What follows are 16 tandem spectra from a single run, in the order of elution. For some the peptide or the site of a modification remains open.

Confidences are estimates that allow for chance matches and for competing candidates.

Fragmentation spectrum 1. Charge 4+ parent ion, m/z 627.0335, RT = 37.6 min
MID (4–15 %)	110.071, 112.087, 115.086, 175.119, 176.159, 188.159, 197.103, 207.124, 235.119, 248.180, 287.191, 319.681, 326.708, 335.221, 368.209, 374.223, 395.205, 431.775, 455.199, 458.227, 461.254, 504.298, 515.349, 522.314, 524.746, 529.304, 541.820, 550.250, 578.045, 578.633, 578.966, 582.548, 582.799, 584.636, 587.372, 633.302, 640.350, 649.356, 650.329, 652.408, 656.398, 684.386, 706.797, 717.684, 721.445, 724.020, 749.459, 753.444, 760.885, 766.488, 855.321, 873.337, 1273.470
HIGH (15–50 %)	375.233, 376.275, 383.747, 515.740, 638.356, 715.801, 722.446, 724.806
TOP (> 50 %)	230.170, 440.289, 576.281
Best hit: (+229.16)-GSSDGRGS(+79.97)DSES(+79.97)DLPHRK(+229.16)
Confidence: 50%
Alternative assignments: (+229.16)-GSSDGRGS(+79.97)DS(+79.97)ESDLPHRK(+229.16) 50%
Positional isomers that this scan does not fully resolve.
Peaks accounted for, taking the likeliest candidate:
mz,ion
110.071,immonium H
112.087,immonium R-NH3
207.124,int PH-CO
230.170,intact tag
235.119,int PH
287.191,b1
326.708,y3-NH3 2+
335.221,y3 2+
374.223,b2
375.233,y4-NH3 2+
376.275,y1
383.747,y4 2+
395.205,b6 2+
431.775,y5-NH3 2+
440.289,y5 2+
458.227,b8-H3PO4 2+
461.254,b3
515.349,y2-NH3
515.740,b9-H3PO4 2+
576.281,b4
633.302,b5
640.350,y9-H3PO4 2+
652.408,y3-NH3
749.459,y4-NH3
766.488,y4

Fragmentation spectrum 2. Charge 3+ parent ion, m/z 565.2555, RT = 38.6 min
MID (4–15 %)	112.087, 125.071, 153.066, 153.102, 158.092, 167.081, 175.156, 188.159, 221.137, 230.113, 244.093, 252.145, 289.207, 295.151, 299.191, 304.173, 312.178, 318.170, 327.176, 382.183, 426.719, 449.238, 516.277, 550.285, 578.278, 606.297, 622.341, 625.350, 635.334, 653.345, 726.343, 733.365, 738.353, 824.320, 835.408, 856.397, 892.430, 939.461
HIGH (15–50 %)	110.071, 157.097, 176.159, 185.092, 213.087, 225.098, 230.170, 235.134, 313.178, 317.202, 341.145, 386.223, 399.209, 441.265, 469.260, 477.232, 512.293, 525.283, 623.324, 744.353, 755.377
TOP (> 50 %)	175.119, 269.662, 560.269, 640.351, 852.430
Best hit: (+229.16)-SC(+57.02)T(+79.97)PSPDQISHR
Confidence: 98%
Chemical formula: C63[13C]4H110N20[15N]O26PS
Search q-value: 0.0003
Order not shown by the fragments: T3-P4
Peaks accounted for:
mz,ion
110.071,immonium H
112.087,immonium R-NH3
157.097,int PS-CO
158.092,y1-NH3
167.081,int PS-H2O
175.119,y1
185.092,int PS
213.087,int PD
225.098,int SH
230.170,intact tag
244.093,int DQ
289.207,a1
295.151,y2-NH3
312.178,y2
317.202,b1
341.145,int PDQ
382.183,y3-NH3
399.209,y3
426.719,y7 2+
449.238,a2
477.232,b2
512.293,y4
560.269,b3-H3PO4
622.341,y5-H2O
623.324,y5-NH3
640.351,y5
738.353,y6-NH3
744.353,b5-H3PO4
755.377,y6
824.320,b5-H2O
835.408,y7-NH3
852.430,y7
939.461,y8

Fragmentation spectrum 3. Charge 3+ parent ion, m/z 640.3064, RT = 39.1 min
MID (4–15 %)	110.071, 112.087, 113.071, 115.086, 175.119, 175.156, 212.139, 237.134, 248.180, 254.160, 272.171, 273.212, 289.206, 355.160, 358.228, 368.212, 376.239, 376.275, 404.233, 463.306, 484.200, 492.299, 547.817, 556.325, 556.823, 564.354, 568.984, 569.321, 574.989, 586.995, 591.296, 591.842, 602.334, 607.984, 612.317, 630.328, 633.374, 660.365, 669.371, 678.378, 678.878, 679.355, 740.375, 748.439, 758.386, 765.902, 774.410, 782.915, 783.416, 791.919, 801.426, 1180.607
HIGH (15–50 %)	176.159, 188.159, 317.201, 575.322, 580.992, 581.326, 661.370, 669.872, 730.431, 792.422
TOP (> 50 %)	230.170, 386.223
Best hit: (+229.16)-SS(+79.97)PEQPRPS(+79.97)TSK(+229.16)
Confidence: 95%
Chemical formula: C69[13C]8H131N19[15N]2O31P2
Order not shown by the fragments: P3-S9
Peaks accounted for:
mz,ion
112.087,immonium R-NH3
230.170,intact tag
289.206,a1
317.201,b1
355.160,int PEQ
376.275,y1
386.223,b2-H3PO4
463.306,y2
484.200,b2
492.299,y7-H3PO4 2+
556.325,y8-H3PO4 2+
556.823,y8-H3PO4 2+ iso1
564.354,y3
612.317,b4-H3PO4
633.374,y4-H3PO4
669.371,y10-H3PO4 2+
669.872,y10-H3PO4 2+ iso1
730.431,y5-H3PO4
740.375,b5-H3PO4

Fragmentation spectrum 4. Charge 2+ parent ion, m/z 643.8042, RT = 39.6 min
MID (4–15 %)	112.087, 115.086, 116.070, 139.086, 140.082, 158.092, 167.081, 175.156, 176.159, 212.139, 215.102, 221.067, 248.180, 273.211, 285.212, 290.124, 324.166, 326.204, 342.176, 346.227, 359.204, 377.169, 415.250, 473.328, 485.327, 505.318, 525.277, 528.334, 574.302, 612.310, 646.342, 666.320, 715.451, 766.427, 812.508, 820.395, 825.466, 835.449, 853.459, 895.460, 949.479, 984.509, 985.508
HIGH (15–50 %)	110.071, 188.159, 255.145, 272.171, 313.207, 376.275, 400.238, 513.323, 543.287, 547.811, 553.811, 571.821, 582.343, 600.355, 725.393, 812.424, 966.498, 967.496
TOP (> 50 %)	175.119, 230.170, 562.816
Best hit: (+229.16)-M(+15.99)SLS(+79.97)PSSPR
Confidence: 98%
Chemical formula: C47[13C]4H89N13[15N]O20PS
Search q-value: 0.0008
Order not shown by the fragments: M1-S4, P5-S6
Peaks accounted for:
mz,ion
112.087,immonium R-NH3
158.092,y1-NH3
175.119,y1
230.170,intact tag
255.145,y2-NH3
272.171,y2
342.176,y3-NH3
359.204,y3
400.238,b2-CH4SO
513.323,b3-CH4SO
525.277,y5-H2O
543.287,y5
612.310,y6-H3PO4
646.342,b4-H3PO4
725.393,y7-H3PO4
812.424,y8-H3PO4

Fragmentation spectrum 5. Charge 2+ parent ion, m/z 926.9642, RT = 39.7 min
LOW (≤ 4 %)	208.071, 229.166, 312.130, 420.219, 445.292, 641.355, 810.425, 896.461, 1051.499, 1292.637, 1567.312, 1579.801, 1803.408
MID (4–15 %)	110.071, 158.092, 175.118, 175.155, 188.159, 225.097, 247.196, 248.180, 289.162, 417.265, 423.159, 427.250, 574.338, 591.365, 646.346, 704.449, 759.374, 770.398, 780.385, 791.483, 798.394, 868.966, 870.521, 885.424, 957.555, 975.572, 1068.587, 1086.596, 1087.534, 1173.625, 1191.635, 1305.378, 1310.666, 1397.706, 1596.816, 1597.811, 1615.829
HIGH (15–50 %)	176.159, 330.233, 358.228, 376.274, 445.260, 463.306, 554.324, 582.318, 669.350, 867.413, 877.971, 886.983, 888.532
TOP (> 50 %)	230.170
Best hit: (+229.16)-QSHSES(+79.97)PSLQSK(+229.16)
Confidence: 98%
Chemical formula: C69[13C]8H128N19[15N]2O29P
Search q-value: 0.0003
Order not shown by the fragments: none
Peaks accounted for:
mz,ion
110.071,immonium H
225.097,int SH
230.170,intact tag
312.130,int SHS
330.233,a1
358.228,b1
376.274,y1
417.265,a2
427.250,b2-H2O
445.260,b2
445.292,y2-H2O
463.306,y2
554.324,a3
574.338,y3-NH3
582.318,b3
591.365,y3
641.355,a4
669.350,b4
704.449,y4
770.398,a5
780.385,b5-H2O
791.483,y5
798.394,b5
867.413,b6-H3PO4
870.521,y6-H2O
877.971,prec-H3PO4 2+
888.532,y6
957.555,y7-H3PO4
1051.499,b8-H3PO4
1086.596,y8-H3PO4
1173.625,y9-H3PO4
1292.637,b10-H3PO4

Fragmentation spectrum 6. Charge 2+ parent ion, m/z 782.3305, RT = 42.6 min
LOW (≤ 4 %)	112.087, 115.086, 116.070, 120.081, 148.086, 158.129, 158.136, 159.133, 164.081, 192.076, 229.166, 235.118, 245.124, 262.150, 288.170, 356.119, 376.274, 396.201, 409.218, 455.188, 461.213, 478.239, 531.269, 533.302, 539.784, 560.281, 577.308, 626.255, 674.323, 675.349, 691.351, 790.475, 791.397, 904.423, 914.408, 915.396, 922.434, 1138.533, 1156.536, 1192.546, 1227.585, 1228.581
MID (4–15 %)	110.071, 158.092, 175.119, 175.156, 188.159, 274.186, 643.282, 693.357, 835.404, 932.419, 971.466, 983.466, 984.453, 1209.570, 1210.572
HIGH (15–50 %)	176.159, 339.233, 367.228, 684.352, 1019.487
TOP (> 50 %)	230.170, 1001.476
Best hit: (+229.16)-HPS(+79.97)GSNVS(+79.97)FSR
Confidence: 98%
Chemical formula: C57[13C]4H97N18[15N]O25P2
Order not shown by the fragments: P2-S8
Peaks accounted for:
mz,ion
110.071,immonium H
112.087,immonium R-NH3
120.081,immonium F
158.092,y1-NH3
175.119,y1
230.170,intact tag
245.124,y2-NH3
262.150,y2
339.233,a1
367.228,b1
396.201,b6-H3PO4 2+
409.218,y3
478.239,y4-H3PO4
533.302,b3-H3PO4
577.308,y5-H3PO4
691.351,y6-H3PO4
791.397,b6-H3PO4
835.404,y8-H3PO4

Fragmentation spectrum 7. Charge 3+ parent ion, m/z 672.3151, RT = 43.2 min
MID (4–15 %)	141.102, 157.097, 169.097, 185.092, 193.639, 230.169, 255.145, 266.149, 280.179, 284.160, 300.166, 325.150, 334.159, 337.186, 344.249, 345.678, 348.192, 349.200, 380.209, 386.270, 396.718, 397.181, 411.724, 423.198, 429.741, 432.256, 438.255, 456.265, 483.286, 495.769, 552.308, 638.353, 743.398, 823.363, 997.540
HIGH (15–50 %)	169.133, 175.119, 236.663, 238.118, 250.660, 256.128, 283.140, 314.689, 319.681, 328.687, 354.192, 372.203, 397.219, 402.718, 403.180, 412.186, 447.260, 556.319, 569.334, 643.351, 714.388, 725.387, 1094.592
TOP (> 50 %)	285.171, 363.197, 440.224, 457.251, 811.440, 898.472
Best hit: (+229.16)-RNS(+79.97)SS(+79.97)PVSPASVPGQR
Confidence: 98%
Chemical formula: C74[13C]4H134N25[15N]O32P2
Order not shown by the fragments: S4-S5, P13-Q15
Peaks accounted for:
mz,ion
141.102,int PA-CO
157.097,int SP-CO
169.097,int PA
175.119,y1
185.092,int SP
193.639,b1 2+
230.169,intact tag
238.118,int SPA-H2O
250.660,b2 2+
256.128,int SPA
266.149,int PVS-H2O
283.140,int PGQ
284.160,int PVS
285.171,b3-H3PO4 2+
328.687,b4-H3PO4 2+
334.159,b3 2+
386.270,b1
397.219,y8-H2O 2+
412.186,b5-H3PO4 2+
440.224,y4-NH3
457.251,y4
483.286,b2-NH3
556.319,y5
569.334,b3-H3PO4
643.351,y6
714.388,y7
811.440,y8
823.363,b5-H3PO4
898.472,y9
997.540,y10
1094.592,y11

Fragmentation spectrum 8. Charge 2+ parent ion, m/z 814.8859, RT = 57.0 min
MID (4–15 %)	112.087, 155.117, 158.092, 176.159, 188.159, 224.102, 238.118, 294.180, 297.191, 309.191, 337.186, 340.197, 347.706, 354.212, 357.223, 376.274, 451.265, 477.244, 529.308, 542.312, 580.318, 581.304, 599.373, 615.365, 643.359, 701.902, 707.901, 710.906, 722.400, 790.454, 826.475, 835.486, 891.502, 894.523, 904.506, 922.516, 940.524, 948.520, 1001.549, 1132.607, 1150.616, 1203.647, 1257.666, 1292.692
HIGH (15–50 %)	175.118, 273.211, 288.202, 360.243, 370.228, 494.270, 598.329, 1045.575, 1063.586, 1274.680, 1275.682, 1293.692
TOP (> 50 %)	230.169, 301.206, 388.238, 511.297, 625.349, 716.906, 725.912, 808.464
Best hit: (+229.16)-ASPGT(+79.97)PLSPGS(+79.97)LR
Confidence: 95%
Chemical formula: C61[13C]4H112N17[15N]O26P2
Order not shown by the fragments: P3-G4, T5-S11
Peaks accounted for:
mz,ion
112.087,immonium R-NH3
158.092,y1-NH3
175.118,y1
230.169,intact tag
273.211,a1
288.202,y2
301.206,b1
357.223,y3-H3PO4
360.243,a2
370.228,b2-H2O
388.238,b2
511.297,y5-H3PO4
542.312,b4
598.329,y6-H3PO4
625.349,b5-H3PO4
722.400,b6-H3PO4
808.464,y8-H3PO4
835.486,b7-H3PO4
922.516,b8-H3PO4

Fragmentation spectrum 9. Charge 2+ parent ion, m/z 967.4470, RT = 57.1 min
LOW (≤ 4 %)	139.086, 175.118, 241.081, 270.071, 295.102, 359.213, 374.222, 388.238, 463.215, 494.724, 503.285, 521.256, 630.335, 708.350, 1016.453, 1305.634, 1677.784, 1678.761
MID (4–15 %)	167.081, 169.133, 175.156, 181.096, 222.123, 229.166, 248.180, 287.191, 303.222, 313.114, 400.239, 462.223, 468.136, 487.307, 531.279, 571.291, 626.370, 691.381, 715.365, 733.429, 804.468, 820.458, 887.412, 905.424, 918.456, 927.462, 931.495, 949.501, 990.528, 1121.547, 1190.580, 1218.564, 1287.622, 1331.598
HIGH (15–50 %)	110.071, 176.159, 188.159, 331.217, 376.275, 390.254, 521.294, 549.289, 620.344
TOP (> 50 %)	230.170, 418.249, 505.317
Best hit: (+229.16)-TSMPS(+79.97)GDESIDEK(+229.16)
Confidence: 99%
Chemical formula: C71[13C]8H131N16[15N]2O33PS
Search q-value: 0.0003
Order not shown by the fragments: P4-S5, G6-D7
Peaks accounted for:
mz,ion
230.170,intact tag
303.222,a1
331.217,b1
376.275,y1
390.254,a2
400.239,b2-H2O
418.249,b2
487.307,y2-H2O
505.317,y2
521.294,a3
531.279,b3-H2O
549.289,b3
620.344,y3
715.365,b5-H3PO4
733.429,y4
820.458,y5
887.412,b7-H3PO4
918.456,prec-H3PO4 2+
931.495,y6-H2O
949.501,y6
1016.453,b8-H3PO4
1121.547,y8
1190.580,y9-H3PO4
1287.622,y10-H3PO4
1331.598,b11-H3PO4

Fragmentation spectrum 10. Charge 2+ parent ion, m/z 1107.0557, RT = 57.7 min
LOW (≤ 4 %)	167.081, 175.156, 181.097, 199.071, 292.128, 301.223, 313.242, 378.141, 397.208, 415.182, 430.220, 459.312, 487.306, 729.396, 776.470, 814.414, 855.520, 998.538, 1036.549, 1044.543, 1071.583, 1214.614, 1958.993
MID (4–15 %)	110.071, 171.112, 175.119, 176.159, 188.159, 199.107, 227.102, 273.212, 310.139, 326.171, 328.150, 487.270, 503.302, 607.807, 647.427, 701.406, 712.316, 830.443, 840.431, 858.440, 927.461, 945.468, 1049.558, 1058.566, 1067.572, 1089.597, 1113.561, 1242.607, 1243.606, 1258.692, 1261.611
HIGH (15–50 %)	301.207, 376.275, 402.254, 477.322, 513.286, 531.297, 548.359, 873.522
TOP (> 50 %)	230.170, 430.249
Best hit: (+229.16)-AETPTESVS(+79.97)EPEVATK(+229.16)
Confidence: 95%
Alternative assignments: (+229.16)-AETPTES(+79.97)VSEPEVATK(+229.16) 5%
Positional isomers that this scan does not fully resolve.
Chemical formula: C86[13C]8H156N19[15N]2O37P
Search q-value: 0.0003
Order not shown by the fragments: P4-T5, S9-E10
Peaks accounted for, taking the likeliest candidate:
mz,ion
171.112,int VA
181.097,int TP-H2O
199.107,int TP
227.102,int EP
230.170,intact tag
273.212,a1
301.207,b1
310.139,int ETP-H2O
326.171,int PEV
328.150,int ETP
376.275,y1
397.208,int PEVA
402.254,a2
415.182,int PTES
430.249,b2
459.312,y2-H2O
477.322,y2
503.302,a3
513.286,b3-H2O
531.297,b3
548.359,y3
647.427,y4
701.406,a5
729.396,b5
776.470,y5
830.443,a6
840.431,b6-H2O
858.440,b6
873.522,y6
927.461,b7-H2O
945.468,b7
1044.543,b8
1071.583,y8-H3PO4
1113.561,b9-H3PO4
1242.607,b10-H3PO4
1243.606,b10-H3PO4 iso1

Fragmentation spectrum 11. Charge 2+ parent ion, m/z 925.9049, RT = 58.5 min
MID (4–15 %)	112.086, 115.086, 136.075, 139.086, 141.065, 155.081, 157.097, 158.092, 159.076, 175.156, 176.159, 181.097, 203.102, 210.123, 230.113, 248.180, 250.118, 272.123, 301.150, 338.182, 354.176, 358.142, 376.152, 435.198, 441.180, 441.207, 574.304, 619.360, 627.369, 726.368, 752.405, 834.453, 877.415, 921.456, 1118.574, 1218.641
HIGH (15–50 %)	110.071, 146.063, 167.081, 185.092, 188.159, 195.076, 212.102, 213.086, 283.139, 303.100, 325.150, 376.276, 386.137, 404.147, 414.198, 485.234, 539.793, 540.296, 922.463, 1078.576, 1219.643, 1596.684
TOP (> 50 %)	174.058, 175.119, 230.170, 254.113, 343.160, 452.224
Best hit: (+42.01)-METMAS(+79.97)PGK(+229.16)DNYR
Confidence: 99%
Chemical formula: C71[13C]4H121N19[15N]O28PS2
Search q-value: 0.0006
Order not shown by the fragments: M4-S6, P7-D10
Peaks accounted for:
mz,ion
112.086,immonium R-NH3
136.075,immonium Y
146.063,a1
158.092,y1-NH3
174.058,b1
175.119,y1
230.170,intact tag
303.100,b2
338.182,y2
376.152,a3
386.137,b3-H2O
404.147,b3
435.198,y3-NH3
452.224,y3
539.793,y7 2+
574.304,y8-H3PO4 2+
627.369,int PGK(+229.16)D
1078.576,y7
1218.641,y9-H3PO4
1219.643,y9-H3PO4 iso1

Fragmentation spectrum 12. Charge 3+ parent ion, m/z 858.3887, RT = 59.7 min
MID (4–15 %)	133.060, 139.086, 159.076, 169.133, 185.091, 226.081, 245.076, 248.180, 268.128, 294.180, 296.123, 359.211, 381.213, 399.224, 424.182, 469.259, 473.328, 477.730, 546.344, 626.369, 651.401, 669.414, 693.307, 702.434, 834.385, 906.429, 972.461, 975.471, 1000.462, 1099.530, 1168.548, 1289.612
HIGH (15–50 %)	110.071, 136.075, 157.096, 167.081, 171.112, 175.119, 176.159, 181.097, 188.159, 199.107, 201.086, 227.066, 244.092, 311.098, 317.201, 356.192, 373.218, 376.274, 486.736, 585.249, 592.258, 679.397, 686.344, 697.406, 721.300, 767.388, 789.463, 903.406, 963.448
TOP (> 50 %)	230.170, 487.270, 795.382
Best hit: (+229.16)-SC(+57.02)DELS(+79.97)PVSPTQGGYPSEPTR
Confidence: 90%
Alternative assignments: (+229.16)-SC(+57.02)DELSPVS(+79.97)PTQGGYPSEPTR 10%
Positional isomers that this scan does not fully resolve.
Chemical formula: C102[13C]4H167N27[15N]O42PS
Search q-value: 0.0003
Order not shown by the fragments: C2-D3, S6-S9, P10-Q12, G14-Y15, P16-E18, P19-T20
Peaks accounted for, taking the likeliest candidate:
mz,ion
136.075,immonium Y
175.119,y1
230.170,intact tag
317.201,b1
356.192,y3-NH3
373.218,y3
381.213,int PVSP
592.258,b3
686.344,y6
693.307,a4
721.300,b4
834.385,b5
903.406,b6-H3PO4
906.429,y8
963.448,y9
1000.462,b7-H3PO4
1099.530,b8-H3PO4
1289.612,y12

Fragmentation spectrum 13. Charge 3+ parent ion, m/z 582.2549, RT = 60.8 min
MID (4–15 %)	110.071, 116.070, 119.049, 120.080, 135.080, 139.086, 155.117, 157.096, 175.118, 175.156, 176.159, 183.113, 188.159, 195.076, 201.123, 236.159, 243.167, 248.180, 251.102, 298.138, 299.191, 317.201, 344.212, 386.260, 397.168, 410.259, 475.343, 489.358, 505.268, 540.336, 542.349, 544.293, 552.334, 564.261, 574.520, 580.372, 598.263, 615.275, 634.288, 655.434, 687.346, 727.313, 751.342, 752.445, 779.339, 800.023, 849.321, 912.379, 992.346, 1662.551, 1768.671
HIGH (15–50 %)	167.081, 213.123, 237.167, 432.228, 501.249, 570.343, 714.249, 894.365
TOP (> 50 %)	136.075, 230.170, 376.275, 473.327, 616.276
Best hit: (+229.16)-SDS(+79.97)DYDLS(+79.97)PK(+229.16)
Confidence: 99%
Chemical formula: C63[13C]8H113N13[15N]2O31P2
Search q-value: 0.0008
Order not shown by the fragments: S3-D4, Y5-D6, L7-S8
Peaks accounted for:
mz,ion
136.075,immonium Y
230.170,intact tag
237.167,y2 2+
317.201,b1
376.275,y1
432.228,b2
473.327,y2
501.249,b3-H3PO4
542.349,y3-H3PO4
616.276,b4-H3PO4
655.434,y4-H3PO4
714.249,b4
779.339,b5-H3PO4
894.365,b6-H3PO4
992.346,b6

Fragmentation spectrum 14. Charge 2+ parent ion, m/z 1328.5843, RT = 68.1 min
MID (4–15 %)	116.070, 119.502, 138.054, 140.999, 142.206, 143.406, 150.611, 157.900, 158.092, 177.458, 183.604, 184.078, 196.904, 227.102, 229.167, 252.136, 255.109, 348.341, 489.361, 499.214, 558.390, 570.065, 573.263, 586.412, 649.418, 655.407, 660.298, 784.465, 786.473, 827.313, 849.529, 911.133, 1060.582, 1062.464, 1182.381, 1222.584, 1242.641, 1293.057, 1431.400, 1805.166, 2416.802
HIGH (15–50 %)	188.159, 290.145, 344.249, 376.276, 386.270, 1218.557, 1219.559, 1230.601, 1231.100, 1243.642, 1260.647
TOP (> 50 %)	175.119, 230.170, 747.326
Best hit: (+229.16)-RTVS(+79.97)QQS(+79.97)FDGVSLDSSGPEDR
Confidence: 55%
Alternative assignments: (+229.16)-RT(+79.97)VSQQS(+79.97)FDGVSLDSSGPEDR 25%; other 20%
Positional isomers that this scan does not fully resolve.
Peaks accounted for, taking the likeliest candidate:
mz,ion
158.092,y1-NH3
175.119,y1
230.170,intact tag
290.145,y2
386.270,b1
499.214,y4-NH3
558.390,a3
573.263,y5
655.407,b4-H3PO4
660.298,y6
747.326,y7
1062.464,y10
1218.557,y12
1219.559,y12 iso1

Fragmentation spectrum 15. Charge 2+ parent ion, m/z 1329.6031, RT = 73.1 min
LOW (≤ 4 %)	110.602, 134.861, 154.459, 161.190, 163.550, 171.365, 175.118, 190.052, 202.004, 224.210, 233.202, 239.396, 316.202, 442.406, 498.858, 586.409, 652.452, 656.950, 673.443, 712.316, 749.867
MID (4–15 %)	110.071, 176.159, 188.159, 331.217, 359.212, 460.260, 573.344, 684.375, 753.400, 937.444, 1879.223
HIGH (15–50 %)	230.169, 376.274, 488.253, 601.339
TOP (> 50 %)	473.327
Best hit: (+229.16)-EELM(+15.99)SS(+79.97)DLEETAGS(+79.97)TSIPK(+229.16)
Confidence: 20%
Alternative assignments: (+229.16)-EELM(+15.99)S(+79.97)SDLEETAGS(+79.97)TSIPK(+229.16) 15%; (+229.16)-EELM(+15.99)SS(+79.97)DLEETAGST(+79.97)SIPK(+229.16) 10%; (+229.16)-EELM(+15.99)S(+79.97)SDLEETAGST(+79.97)SIPK(+229.16) 10%; other 45%
Positional isomers that this scan does not fully resolve.
Peaks accounted for, taking the likeliest candidate:
mz,ion
230.169,intact tag
331.217,a1
359.212,b1
376.274,y1
460.260,a2
473.327,y2
488.253,b2
573.344,a3
586.409,y3
601.339,b3
673.443,y4
684.375,b4-CH4SO

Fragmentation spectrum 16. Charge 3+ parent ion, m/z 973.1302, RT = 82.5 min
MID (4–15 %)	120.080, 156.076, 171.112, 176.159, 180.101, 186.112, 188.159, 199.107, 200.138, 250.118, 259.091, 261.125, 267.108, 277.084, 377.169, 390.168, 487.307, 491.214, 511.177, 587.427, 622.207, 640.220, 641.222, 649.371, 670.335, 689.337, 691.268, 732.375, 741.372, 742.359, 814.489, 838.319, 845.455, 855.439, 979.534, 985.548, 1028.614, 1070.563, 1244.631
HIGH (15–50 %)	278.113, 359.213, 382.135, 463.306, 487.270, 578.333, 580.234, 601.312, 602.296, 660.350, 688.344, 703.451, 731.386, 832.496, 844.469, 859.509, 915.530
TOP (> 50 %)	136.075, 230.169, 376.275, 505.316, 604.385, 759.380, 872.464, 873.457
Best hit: (+229.16)-EQNSALPTS(+79.97)SQDEELM(+15.99)EVVEK(+229.16)
Confidence: 45%
Alternative assignments: (+229.16)-EQNSALPTSS(+79.97)QDEELM(+15.99)EVVEK(+229.16) 45%
Positional isomers that this scan does not fully resolve.
Peaks accounted for, taking the likeliest candidate:
mz,ion
171.112,int PT-CO
199.107,int PT
230.169,intact tag
259.091,int EE
261.125,int LM(+15.99)
277.084,int M(+15.99)E
359.213,b1
376.275,y1
390.168,int ELM(+15.99)
487.270,b2
487.307,y2-H2O
505.316,y2
601.312,b3
604.385,y3
660.350,a4
670.335,b4-H2O
688.344,b4
703.451,y4
731.386,a5
741.372,b5-H2O
742.359,b5-NH3
759.380,b5
814.489,y5-H2O
832.496,y5
844.469,a6
855.439,b6-NH3
872.464,b6
915.530,y6-CH4SO
979.534,y6
1028.614,y7-CH4SO
1070.563,b8

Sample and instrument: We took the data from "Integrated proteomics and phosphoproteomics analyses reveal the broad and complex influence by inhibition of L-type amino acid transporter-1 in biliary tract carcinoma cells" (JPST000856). Sample from Homo sapiens. Conditions of this sample: strain: KKU-100; material: biliary tract cancer cells; extract: IMAC phosphopeptide enrichment. Protein cleavage by trypsin. The data come from Q Exactive.